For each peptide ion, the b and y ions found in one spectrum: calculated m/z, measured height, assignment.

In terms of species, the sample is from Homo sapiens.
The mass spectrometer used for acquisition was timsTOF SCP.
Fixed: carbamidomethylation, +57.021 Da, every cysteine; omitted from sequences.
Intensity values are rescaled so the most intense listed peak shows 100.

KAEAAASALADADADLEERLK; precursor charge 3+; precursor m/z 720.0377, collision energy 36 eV
315.17(36) <b7 2+>
329.18(27) <b3>
350.68(39) <b8 2+>
394.24(40) <y6 2+>
400.22(42) <b4>
407.23(85) <b9 2+>
416.30(32) <y3>
442.75(59) <b10 2+>
451.75(100) <y7 2+>
471.26(67) <b5>
487.27(41) <y8 2+>
500.26(51) <b11 2+>
535.78(41) <b12 2+>
542.29(48) <b6>
544.78(37) <y9 2+>
545.34(72) <y4>
580.30(39) <y10 2+>
629.33(46) <b7>
637.81(37) <y11 2+>
673.33(25) <y12 2+>
674.38(67) <y5>
700.36(28) <b8>
729.88(48) <y13 2+>
765.39(54) <y14 2+>
787.47(45) <y6>
813.45(61) <b9>
844.43(39) <y16 2+>
879.95(35) <y17 2+>
884.48(14) <b10>
902.49(66) <y7>
915.47(51) <y18 2+>
973.53(39) <y8>
979.99(20) <y19 2+>
999.51(19) <b11>
1006.50(18) <b20 2+>
1015.51(33) <y20 2+>
1070.55(25) <b12>
1088.56(25) <y9>
1159.60(20) <y10>
1274.62(10) <y11>
1345.66(44) <y12>
1371.64(28) <b15>

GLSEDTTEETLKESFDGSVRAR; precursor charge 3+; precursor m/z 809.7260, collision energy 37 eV
258.14(72) <b3>
294.68(91) <y5 2+>
323.19(61) <y6 2+>
387.19(56) <b4>
454.24(82) <y8 2+>
497.76(66) <y9 2+>
502.21(48) <b5>
562.28(100) <y10 2+>
603.26(59) <b6>
626.33(85) <y11 2+>
645.38(49) <y6>
682.87(54) <y12 2+>
704.31(47) <b7>
733.39(51) <y13 2+>
797.91(78) <y14 2+>
833.35(30) <b8>
862.43(73) <y15 2+>
912.96(51) <y16 2+>
920.41(60) <b17 2+>
962.39(39) <b9>
963.48(81) <y17 2+>
1021.00(59) <y18 2+>
1063.44(24) <b10>
1085.52(47) <y19 2+>
1123.55(58) <y10>
1129.03(81) <y20 2+>

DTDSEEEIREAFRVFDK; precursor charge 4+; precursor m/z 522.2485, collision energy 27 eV
332.11(41) <b3>
640.86(100) <y10 2+>
664.38(8) <y5>
705.38(76) <y11 2+>
769.90(61) <y12 2+>
811.45(53) <y6>
834.42(84) <y13 2+>

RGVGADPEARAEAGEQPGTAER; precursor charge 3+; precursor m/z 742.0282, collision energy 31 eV
505.26(91) <b10 2+>
556.28(63) <b6>
630.32(56) <y6>
758.38(8) <y7>
797.88(100) <b16 2+>
834.90(54) <y16 2+>
1025.48(70) <b21 2+>

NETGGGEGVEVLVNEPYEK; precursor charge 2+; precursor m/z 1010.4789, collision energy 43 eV
244.09(29) <b2>
345.14(15) <b3>
402.16(62) <b4>
459.18(46) <b5>
516.20(43) <b6>
536.27(83) <y4>
645.25(42) <b7>
665.31(25) <y5>
779.36(100) <y6>
801.34(16) <b9>
878.43(40) <y7>
930.38(34) <b10>
991.51(26) <y8>
1029.45(51) <b11>
1090.58(6) <y9>
1219.62(34) <y10>
1241.60(47) <b13>
1318.69(50) <y11>
1375.71(25) <y12>
1484.69(21) <b15>
1675.82(14) <y16>

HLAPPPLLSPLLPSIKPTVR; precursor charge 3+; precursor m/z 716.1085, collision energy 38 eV
251.15(40) <b2>
307.18(71) <b6 2+>
322.19(99) <b3>
363.72(82) <b7 2+>
400.75(5) <y7 2+>
419.24(56) <b4>
420.26(69) <b8 2+>
449.28(75) <y8 2+>
463.78(68) <b9 2+>
472.29(50) <y4>
516.29(85) <b5>
600.38(31) <y5>
610.89(56) <y11 2+>
713.47(61) <y6>
726.43(51) <b7>
800.50(51) <y7>
839.51(31) <b8>
864.54(100) <y16 2+>
897.55(85) <y8>
913.07(44) <y17 2+>
926.55(20) <b9>
1136.68(44) <b11>
1220.77(30) <y11>